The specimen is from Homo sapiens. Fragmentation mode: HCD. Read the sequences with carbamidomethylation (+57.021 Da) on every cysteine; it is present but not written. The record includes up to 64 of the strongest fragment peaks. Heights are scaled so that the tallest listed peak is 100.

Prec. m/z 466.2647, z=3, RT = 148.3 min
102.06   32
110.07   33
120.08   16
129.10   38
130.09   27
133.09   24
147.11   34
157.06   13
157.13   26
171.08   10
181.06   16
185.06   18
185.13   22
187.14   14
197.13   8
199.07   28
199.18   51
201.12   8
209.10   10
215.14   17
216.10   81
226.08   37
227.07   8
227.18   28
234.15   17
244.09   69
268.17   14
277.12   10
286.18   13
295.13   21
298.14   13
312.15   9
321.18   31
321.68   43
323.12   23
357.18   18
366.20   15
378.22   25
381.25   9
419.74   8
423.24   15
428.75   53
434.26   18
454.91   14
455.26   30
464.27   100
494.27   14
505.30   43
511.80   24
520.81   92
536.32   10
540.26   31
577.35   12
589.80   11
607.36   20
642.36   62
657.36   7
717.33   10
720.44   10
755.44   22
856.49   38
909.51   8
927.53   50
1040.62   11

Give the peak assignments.
y1 +K	147.11
y2 +S	234.15
y3 +S	321.18
y4 +I	434.26
y5 +A	505.30
y6 2+ +H	321.68
y7 2+ +L	378.22
y8 +T	856.49
y8 2+	428.75
y9 +A	927.53
y9 2+	464.27
y10 +L	1040.62
y10 2+	520.81
y11 2+ +I	577.35
b2 +NE	244.09
b3 +I	357.18
y1-H2O	129.10
y1-NH3	130.09
y8-H2O 2+	419.74
y9-H2O	909.51
y9-H2O 2+	455.26
y10-H2O 2+	511.80
b2-H2O	226.08
b2-NH3	227.07
a2	216.10
int(LA-CO)	157.13
int(LA)	185.13
int(TL-CO)	187.14
int(TL-H2O)	197.13
int(IL-CO)	199.18
int(IS)	201.12
int(HA)	209.10
int(TL)	215.14
int(IL)	227.18
int(LAT-H2O)	268.17
int(LAT)	286.18
int(ATLH)	423.24
imm. E	102.06
imm. H	110.07

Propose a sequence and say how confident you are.
NEILATLHAISSK 0.99

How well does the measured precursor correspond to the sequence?
The calculated value is m/z 466.2647, and the resulting error is +0.1 ppm.

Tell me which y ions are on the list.
y1, y2, y3, y4, y5, y6, y7, y8, y9, y10 and y11.

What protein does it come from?
Glycine dehydrogenase (decarboxylating), mitochondrial (GLDC, P23378), residues 114 to 126.